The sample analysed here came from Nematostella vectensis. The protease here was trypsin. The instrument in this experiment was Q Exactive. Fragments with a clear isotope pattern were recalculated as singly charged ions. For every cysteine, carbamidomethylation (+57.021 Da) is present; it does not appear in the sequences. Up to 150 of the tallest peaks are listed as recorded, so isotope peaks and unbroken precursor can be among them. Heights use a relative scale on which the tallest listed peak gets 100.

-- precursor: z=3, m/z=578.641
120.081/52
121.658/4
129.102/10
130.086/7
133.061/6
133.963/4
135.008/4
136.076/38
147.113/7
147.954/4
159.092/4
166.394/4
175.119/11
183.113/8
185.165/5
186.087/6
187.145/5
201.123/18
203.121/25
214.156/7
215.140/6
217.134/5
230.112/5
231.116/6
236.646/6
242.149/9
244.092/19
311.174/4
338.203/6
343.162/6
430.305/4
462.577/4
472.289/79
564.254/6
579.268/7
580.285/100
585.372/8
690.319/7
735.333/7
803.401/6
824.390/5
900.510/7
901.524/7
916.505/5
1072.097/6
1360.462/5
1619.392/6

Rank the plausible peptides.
{"DQVTQYVDSLIPTVR": 0.99}

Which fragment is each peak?
y1+	175.12
y4+	472.29
y4++	236.65
y5+	585.37
y8+	900.51
b2+	244.09
b3+	343.16
b6+	735.33
Imm-Y	136.08

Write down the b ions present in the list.
b2, b3 and b6.